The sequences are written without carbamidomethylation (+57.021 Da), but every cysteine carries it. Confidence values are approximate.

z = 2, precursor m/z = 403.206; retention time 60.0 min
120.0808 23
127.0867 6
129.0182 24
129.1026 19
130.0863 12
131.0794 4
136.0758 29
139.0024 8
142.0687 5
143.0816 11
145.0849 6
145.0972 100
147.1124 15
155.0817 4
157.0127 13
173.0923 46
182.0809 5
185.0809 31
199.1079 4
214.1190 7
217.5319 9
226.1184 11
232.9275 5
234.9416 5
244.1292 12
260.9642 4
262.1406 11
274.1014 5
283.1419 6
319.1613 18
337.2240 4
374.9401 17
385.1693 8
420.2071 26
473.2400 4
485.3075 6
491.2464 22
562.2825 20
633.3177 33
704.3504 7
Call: TAAAATGDK - 0.99
Mods: none | Elemental formula: C32H56N10O14 | Cleavages seen: 8 of 8 | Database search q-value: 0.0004 | Taxon: Aspergillus fumigatus | Order not fixed by the main ion series: none
Annotated peaks: [(129.10, "y1-H2O"), (130.09, "y1-NH3"), (143.08, "int(AA)"), (145.10, "a2"), (147.11, "y1"), (155.08, "b2-H2O"), (173.09, "b2"), (214.12, "int(AAA)"), (226.12, "b3-H2O"), (244.13, "b3"), (262.14, "y2"), (274.10, "int(TGD)"), (319.16, "y3"), (420.21, "y4"), (473.24, "y5-H2O"), (491.25, "y5"), (562.28, "y6"), (633.32, "y7"), (704.35, "y8")]

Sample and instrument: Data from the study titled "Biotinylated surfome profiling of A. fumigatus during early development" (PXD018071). Species: Aspergillus fumigatus CEA10. Sample conditions: strain: CEA10; extract: SDS buffer extract. Protease: trypsin. Measurements were performed with Q Exactive HF as the instrument.